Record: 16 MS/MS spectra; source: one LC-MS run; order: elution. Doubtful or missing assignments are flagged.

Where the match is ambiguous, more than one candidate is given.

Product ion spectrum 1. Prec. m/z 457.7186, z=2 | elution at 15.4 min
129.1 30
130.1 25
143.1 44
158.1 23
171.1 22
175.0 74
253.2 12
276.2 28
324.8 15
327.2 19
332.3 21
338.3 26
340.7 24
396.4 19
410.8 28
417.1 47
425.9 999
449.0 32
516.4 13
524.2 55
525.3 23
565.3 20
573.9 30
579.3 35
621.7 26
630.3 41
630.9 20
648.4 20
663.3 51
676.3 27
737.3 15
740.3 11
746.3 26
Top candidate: no reliable match

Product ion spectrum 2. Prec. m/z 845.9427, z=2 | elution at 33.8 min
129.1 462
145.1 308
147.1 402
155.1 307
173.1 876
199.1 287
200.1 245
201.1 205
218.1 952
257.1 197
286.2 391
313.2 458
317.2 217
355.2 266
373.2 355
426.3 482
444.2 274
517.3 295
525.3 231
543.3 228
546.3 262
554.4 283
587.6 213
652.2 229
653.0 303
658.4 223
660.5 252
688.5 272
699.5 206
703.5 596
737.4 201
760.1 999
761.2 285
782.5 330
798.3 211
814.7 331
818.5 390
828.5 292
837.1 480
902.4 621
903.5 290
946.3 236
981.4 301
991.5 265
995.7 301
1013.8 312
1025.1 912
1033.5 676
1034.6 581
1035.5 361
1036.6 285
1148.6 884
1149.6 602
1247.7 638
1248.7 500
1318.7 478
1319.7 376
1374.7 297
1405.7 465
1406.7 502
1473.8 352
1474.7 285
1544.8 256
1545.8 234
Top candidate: TALSAVDMTQREAVAK
Assignment confidence: firm, 99%
Interpreted peaks: y(1)+ +K 147.1, y(2)+ +A 218.1, y(3)+ +V 317.2, y(5)+ +EA 517.3, y(8)+ +TQR 902.4, y(9)+ +M 1033.5, y(10)+ +D 1148.6, y(11)+ +V 1247.7, y(12)+ +A 1318.7, y(13)+ +S 1405.7, y(13)++ 703.5, y(14)++ +L 760.1, b(2)+ +TA 173.1, b(3)+ +L 286.2, b(4)+ +S 373.2, b(5)+ +A 444.2, b(6)+ +V 543.3, b(7)+ +D 658.4, b(13)+ 1374.7, b(14)+ +V 1473.8, b(14)++ 737.4, b(15)+ +A 1544.8, y(1)-H2O+ 129.1, b(2)-H2O+ 155.1, b(4)-H2O+ 355.2, b(5)-H2O+ 426.3, b(6)-H2O+ 525.3, a(2)+ 145.1, precursor-H2O++ 837.1, y(8)+ isotope 903.5, y(10)+ isotope 1149.6, y(11)+ isotope 1248.7, y(12)+ isotope 1319.7, y(13)+ isotope 1406.7, b(14)+ isotope 1474.7, b(15)+ isotope 1545.8

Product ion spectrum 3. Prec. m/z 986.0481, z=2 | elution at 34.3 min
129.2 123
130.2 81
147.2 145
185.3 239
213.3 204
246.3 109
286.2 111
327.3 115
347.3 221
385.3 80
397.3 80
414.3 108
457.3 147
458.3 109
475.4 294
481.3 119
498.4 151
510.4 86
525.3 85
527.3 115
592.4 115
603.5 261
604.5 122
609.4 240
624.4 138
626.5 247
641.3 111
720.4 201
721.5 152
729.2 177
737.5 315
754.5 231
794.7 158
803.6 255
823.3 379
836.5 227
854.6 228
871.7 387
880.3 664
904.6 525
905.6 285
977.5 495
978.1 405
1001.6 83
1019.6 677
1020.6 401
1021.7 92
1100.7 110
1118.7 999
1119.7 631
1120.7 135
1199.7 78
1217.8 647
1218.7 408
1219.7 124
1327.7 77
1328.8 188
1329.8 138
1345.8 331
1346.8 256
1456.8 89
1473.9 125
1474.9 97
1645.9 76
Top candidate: VLNGNQQVVDTSLKQTVK
Assignment confidence: firm, 99%
Interpreted peaks: y(1)+ +K 147.2, y(2)+ +V 246.3, y(3)+ +T 347.3, y(4)+ +Q 475.4, y(5)+ +K 603.5, y(7)+ +SL 803.6, y(8)+ +T 904.6, y(9)+ +D 1019.6, y(9)++ 510.4, y(10)+ +V 1118.7, y(11)+ +V 1217.8, y(12)+ +Q 1345.8, y(13)+ +Q 1473.9, y(14)++ +N 794.7, y(15)++ +G 823.3, y(16)++ +N 880.3, b(2)+ +VL 213.3, b(3)+ +N 327.3, b(5)+ +GN 498.4, b(6)+ +Q 626.5, b(7)+ +Q 754.5, y(1)-H2O+ 129.2, y(4)-H2O+ 457.3, y(9)-H2O+ 1001.6, y(10)-H2O+ 1100.7, y(11)-H2O+ 1199.7, y(12)-H2O+ 1327.7, y(12)-NH3+ 1328.8, y(13)-NH3+ 1456.8, b(5)-NH3+ 481.3, b(6)-NH3+ 609.4, b(8)-NH3+ 836.5, a(2)+ 185.3, y(13)++ or b(7)-NH3+ 737.5, precursor-H2O++ 977.5, y(5)+ isotope 604.5, y(8)+ isotope 905.6, y(9)+ isotope 1020.6, y(10)+ isotope 1119.7, y(11)+ isotope 1218.7, y(12)-NH3+ isotope 1329.8, y(12)+ isotope 1346.8, y(13)+ isotope 1474.9

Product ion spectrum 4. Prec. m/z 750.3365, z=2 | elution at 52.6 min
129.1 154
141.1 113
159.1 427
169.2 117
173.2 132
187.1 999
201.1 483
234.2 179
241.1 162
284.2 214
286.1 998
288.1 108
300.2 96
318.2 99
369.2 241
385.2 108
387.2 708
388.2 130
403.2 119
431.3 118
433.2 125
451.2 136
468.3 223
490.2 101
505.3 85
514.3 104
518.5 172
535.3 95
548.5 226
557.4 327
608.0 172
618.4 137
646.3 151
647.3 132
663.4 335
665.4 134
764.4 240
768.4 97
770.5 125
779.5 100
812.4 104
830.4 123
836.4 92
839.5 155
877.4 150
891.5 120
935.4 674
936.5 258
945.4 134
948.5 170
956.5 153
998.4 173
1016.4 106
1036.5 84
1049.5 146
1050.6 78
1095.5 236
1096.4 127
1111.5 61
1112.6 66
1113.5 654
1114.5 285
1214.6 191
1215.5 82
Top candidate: unidentified

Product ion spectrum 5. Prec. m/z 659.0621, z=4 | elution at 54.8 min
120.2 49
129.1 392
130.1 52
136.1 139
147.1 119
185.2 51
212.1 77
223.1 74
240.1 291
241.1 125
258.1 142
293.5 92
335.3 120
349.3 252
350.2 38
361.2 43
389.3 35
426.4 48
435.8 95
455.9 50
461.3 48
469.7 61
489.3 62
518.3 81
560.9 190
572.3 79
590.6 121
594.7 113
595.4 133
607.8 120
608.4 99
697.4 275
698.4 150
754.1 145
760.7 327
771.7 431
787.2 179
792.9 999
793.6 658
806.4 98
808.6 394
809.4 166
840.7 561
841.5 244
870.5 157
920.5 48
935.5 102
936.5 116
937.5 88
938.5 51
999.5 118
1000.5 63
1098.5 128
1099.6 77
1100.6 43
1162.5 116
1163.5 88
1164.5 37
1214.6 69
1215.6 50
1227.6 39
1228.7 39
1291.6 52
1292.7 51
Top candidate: EQPPRFAQPGSFEYEYAM(ox)RWK
Assignment confidence: firm, 99%
Interpreted peaks: y(1)+ +K 147.1, y(3)+ +RW 489.3, y(6)+ +YAM(ox) 870.5, y(6)++ 435.8, y(8)+ +YE 1162.5, y(9)+ +E 1291.6, y(13)++ 840.7, y(13)+++ 560.9, y(18)+++ 760.7, y(19)+++ +P 792.9, b(2)+ +EQ 258.1, b(5)+ +PPR 608.4, y(1)-H2O+ 129.1, b(2)-H2O+ 240.1, b(8)-H2O+ 936.5, y(7)+ or b(17)++ 999.5, F immonium 120.2, Y immonium 136.1, y(8)+ isotope 1163.5, y(9)+ isotope 1292.7

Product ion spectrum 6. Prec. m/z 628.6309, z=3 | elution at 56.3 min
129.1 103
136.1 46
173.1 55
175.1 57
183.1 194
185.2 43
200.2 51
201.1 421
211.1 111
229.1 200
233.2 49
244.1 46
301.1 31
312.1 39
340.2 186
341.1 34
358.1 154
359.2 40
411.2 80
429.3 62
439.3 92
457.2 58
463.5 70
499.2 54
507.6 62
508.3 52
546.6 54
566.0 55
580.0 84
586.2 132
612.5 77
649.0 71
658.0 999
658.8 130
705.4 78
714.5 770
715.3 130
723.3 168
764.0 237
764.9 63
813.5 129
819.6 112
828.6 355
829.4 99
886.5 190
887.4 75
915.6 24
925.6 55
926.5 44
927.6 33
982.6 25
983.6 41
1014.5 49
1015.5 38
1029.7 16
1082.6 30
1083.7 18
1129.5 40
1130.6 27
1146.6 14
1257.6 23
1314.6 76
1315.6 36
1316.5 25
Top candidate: no confident match

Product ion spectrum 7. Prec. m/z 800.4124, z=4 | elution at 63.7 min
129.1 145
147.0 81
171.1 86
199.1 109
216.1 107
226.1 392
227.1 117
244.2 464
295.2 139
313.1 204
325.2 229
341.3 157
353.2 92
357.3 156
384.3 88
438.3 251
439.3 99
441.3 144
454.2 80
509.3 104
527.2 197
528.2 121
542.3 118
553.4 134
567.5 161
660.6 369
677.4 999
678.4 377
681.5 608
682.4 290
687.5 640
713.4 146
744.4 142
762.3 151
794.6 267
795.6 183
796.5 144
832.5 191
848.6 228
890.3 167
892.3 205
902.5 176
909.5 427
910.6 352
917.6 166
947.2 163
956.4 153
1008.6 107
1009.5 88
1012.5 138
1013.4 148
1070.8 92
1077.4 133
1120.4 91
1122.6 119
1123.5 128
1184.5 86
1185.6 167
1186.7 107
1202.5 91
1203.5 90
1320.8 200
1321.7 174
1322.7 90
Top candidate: KFSNSIPQSQTGNSETATPTNVDLPQVIPK
Assignment confidence: good, 90%
Interpreted peaks: y(1)+ +K 147.0, y(2)+ +P 244.2, y(3)+ +I 357.3, y(6)+ +PQV 681.5, y(6)++ 341.3, y(7)+ +L 794.6, y(8)+ +D 909.5, y(9)+ +V 1008.6, y(10)+ +N 1122.6, y(12)+ +PT 1320.8, b(6)+ 677.4, b(8)+ +PQ 902.5, y(1)-H2O+ 129.1, y(2)-H2O+ 226.1, y(4)-H2O+ 438.3, b(6)+ isotope 678.4, y(6)+ isotope 682.4, y(12)+ isotope 1321.7

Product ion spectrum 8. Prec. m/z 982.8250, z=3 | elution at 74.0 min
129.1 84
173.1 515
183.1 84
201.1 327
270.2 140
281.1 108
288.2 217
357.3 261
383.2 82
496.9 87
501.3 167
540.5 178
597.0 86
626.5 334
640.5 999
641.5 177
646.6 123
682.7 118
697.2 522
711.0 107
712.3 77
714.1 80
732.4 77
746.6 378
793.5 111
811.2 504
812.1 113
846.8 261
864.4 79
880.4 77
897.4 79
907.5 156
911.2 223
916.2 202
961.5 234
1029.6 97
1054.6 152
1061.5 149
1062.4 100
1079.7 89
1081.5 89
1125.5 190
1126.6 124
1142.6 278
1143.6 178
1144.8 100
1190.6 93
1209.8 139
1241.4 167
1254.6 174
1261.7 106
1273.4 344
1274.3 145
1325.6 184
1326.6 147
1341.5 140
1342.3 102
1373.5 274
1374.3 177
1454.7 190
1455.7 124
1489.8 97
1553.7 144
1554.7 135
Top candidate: AWVKETPRSVPGFNPDSMCESQVIIR
Assignment confidence: speculative, 35%
Interpreted peaks: y(2)+ +IR 288.2, y(3)++ +I 201.1, y(13)++ 746.6, y(19)+++ 712.3, y(23)+++ 864.4, b(3)+ +AWV 357.3, b(11)++ 626.5, b(23)++ 1273.4, y(2)-H2O+ 270.2, y(3)-H2O+ 383.2, y(9)-NH3+ 1061.5, y(9)-NH3+ isotope 1062.4

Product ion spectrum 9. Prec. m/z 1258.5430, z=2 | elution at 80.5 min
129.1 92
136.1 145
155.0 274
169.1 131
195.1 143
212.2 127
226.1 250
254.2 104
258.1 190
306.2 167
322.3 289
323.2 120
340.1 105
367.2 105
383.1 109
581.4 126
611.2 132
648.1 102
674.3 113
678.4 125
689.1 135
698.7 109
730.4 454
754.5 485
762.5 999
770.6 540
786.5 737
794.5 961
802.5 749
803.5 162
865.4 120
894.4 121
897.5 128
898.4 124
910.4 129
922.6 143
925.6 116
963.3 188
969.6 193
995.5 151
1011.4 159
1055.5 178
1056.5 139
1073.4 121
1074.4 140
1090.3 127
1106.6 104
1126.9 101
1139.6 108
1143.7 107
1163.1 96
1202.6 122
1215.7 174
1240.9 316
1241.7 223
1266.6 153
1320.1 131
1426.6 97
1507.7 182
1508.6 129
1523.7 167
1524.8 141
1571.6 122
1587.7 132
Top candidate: no confident match

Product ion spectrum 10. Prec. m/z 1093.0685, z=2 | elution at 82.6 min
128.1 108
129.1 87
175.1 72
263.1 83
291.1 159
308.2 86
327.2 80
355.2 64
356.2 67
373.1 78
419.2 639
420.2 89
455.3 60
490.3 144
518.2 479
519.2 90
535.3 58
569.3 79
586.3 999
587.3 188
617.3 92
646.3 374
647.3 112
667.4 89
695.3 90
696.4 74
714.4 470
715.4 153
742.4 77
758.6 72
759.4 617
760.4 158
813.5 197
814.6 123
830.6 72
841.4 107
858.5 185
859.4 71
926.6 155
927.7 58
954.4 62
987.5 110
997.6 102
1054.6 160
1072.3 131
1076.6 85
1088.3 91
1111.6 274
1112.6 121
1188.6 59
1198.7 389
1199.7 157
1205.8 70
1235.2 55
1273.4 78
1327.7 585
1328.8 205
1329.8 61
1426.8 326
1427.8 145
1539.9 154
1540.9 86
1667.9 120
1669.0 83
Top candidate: not identified

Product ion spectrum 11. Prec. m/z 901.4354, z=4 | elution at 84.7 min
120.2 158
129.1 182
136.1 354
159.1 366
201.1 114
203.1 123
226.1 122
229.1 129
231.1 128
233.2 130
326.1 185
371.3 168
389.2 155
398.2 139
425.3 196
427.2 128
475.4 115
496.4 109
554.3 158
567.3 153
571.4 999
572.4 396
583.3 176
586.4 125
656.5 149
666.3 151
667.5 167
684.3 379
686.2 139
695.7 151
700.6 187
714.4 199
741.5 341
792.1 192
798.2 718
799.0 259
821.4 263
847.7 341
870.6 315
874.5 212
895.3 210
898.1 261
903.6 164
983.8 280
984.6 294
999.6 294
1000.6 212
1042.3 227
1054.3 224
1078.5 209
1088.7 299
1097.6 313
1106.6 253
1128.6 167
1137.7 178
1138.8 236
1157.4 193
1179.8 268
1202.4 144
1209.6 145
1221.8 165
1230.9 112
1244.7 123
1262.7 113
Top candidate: MSMKEVDEQMLNVQNKNSSYFVEWIPNNVK picked at isotope +1
Assignment confidence: good, 90%
Interpreted peaks: y(5)+ 571.4, y(6)+ +I 684.3, y(7)+ +W 870.6, y(8)+ +E 999.6, y(13)++ 792.1, y(21)++ 1262.7, b(7)+ 821.4, b(9)+ +EQ 1078.5, b(10)+ +M 1209.6, b(18)++ 1054.3, b(19)++ +S 1097.6, y(1)-H2O+ 129.1, y(6)-NH3+ 667.5, b(2)-H2O+ 201.1, b(19)-H2O++ 1088.7, F immonium 120.2, Y immonium 136.1, W immonium 159.1, y(5)+ isotope 572.4, y(8)+ isotope 1000.6

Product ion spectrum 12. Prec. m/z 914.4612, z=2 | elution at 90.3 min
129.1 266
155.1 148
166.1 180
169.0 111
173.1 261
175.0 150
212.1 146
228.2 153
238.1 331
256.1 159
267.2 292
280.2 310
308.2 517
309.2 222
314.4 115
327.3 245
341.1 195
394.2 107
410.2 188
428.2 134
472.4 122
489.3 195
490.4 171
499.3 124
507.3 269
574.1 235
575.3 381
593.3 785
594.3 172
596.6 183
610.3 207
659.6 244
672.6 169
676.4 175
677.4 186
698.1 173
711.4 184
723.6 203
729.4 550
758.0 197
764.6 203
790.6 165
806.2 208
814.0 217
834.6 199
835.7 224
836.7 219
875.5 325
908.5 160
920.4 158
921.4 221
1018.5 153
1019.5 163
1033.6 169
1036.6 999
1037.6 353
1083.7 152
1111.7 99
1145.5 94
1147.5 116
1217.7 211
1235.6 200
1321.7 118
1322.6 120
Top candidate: QAPPLPTGLSASDPGTATF
Assignment confidence: good, 90%
Interpreted peaks: y(1)+ +F 166.1, y(2)+ +T 267.2, y(6)+ 593.3, y(14)+ 1321.7, b(4)+ 394.2, b(5)+ +L 507.3, b(9)+ 875.5, b(11)+ +SA 1033.6, b(13)+ +SD 1235.6, y(6)-H2O+ 575.3, b(3)-NH3+ 280.2, b(5)-H2O+ 489.3, b(13)-H2O+ 1217.7, a(7)+ 677.4, y(6)+ isotope 594.3, y(14)+ isotope 1322.6

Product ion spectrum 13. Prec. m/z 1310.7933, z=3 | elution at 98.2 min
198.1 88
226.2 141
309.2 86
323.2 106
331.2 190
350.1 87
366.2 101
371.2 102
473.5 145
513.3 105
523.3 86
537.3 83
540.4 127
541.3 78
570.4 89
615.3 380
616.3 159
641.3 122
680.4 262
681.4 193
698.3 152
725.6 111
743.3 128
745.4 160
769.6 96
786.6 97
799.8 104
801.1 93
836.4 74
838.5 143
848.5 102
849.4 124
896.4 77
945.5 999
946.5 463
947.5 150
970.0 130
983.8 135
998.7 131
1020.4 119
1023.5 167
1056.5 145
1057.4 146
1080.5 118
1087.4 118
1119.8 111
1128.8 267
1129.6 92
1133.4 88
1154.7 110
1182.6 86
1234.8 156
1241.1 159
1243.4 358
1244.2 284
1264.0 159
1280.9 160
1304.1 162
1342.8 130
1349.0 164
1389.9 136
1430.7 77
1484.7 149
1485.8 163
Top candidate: no peptide assigned

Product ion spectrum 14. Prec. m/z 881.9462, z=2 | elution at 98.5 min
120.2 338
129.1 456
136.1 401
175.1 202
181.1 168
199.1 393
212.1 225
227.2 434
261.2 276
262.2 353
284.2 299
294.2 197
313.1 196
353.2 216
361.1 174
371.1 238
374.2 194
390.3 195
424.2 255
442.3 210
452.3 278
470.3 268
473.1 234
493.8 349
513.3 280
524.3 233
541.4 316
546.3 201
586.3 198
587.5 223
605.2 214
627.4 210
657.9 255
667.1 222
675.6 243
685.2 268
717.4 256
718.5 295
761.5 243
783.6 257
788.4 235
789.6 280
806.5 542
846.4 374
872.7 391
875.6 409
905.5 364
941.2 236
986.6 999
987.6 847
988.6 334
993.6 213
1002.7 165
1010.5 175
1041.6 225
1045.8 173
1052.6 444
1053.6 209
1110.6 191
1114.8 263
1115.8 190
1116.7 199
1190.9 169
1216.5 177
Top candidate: none found

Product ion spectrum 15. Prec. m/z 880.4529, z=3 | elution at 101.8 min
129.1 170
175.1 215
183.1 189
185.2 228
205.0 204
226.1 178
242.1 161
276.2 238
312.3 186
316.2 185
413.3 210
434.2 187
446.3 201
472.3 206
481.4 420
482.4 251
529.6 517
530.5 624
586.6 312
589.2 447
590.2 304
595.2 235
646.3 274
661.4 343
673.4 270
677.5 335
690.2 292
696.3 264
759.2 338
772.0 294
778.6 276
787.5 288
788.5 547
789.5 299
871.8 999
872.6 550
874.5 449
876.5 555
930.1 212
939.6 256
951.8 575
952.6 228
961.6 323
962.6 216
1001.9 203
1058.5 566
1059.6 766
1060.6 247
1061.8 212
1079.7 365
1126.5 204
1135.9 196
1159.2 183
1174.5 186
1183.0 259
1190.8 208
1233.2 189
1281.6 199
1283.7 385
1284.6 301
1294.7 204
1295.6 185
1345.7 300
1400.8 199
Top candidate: GM(ox)APYGPLAASSLLSQQYAASLGLEK
Assignment confidence: good, 90%
Interpreted peaks: y(4)+ 446.3, y(6)+ +SL 646.3, y(8)+ +AA 788.5, y(9)+ +Y 951.8, y(10)+ +Q 1079.7, y(12)+ +SQ 1294.7, b(2)+ +GM(ox) 205.0, b(7)+ 690.2, b(9)+ +LA 874.5, b(14)+ 1345.7, b(14)++ 673.4, b(23)++ 1126.5, b(16)-H2O++ 772.0, y(2)+ or b(3)+ 276.2, y(23)++ or b(24)++ 1183.0, y(8)+ isotope 789.5, y(9)+ isotope 952.6, y(12)+ isotope 1295.6

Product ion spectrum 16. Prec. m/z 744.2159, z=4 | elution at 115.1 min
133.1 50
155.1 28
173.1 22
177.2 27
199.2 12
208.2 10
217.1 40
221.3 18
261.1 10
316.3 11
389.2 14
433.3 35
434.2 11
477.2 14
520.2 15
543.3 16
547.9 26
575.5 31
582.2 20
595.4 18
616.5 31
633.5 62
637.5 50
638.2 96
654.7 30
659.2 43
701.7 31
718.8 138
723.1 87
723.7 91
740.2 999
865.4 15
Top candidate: no confident match

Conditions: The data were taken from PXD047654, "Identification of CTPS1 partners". The sample derives from Homo sapiens. The study asks which proteins associate with the CTP synthetase CTPS1. GFP-tagged CTPS1 or GFP alone was stably expressed in CTPS1-knockout HEK293T cells and pulled down with anti-GFP beads for interactor identification by LC-MS/MS, with four independent samples per bait. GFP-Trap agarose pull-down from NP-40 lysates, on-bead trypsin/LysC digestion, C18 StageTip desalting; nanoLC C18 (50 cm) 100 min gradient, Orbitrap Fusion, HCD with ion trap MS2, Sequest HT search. Sample conditions: strain: HEK293T; material: cells; extract: GFP-Trap immunoprecipitate, on-bead tryptic digest. Protease: trypsin. Instrument: Orbitrap Fusion (fragmentation by HCD). Low-resolution MS/MS; allow 0.5 m/z on fragment masses.